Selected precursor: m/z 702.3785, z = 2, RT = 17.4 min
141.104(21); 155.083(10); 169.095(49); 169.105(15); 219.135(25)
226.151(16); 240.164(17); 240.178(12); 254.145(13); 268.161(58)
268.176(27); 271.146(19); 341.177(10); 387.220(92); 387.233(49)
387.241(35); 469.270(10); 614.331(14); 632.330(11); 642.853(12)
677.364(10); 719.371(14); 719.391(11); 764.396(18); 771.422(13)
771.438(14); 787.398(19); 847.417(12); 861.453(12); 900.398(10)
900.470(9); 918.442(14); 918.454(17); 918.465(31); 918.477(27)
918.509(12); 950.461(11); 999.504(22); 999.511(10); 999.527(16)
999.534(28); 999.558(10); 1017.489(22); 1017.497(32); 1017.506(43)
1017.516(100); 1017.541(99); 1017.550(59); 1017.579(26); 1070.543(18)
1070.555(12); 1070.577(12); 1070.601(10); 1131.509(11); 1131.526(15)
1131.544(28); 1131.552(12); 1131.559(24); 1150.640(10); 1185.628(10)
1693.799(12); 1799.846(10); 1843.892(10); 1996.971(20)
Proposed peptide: GPVSKYSQAVPAVT
Estimated confidence: very strong, 99%
Mods: none
Formula: C63H102N16O20
Backbone bonds with an ion: 11 of 13
Protein's organism: Homo sapiens
Neutral mass: 1402.742 Da
Order not fixed by the main ion series: G1-P2, P11-A12
Ions assigned: 155.083 is b2+, 219.135 is y2+, 226.151 is a3+, 254.145 is b3+, 341.177 is b4+, 387.220 is y4+, 469.270 is b5+, 614.331 is b6-H2O+, 632.330 is b6+, 642.853 is b13++, 719.371 is b7+, 847.417 is b8+, 900.470 is b9-H2O+, 918.454 is y9-NH3+, 918.465 is b9+, 999.527 is b10-H2O+, 1017.541 is b10+, 1185.628 is b12+

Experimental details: The specimen is from Homo sapiens. Proteolytic digestion was not part of the sample preparation. Mass spectrometer: TripleTOF 5600.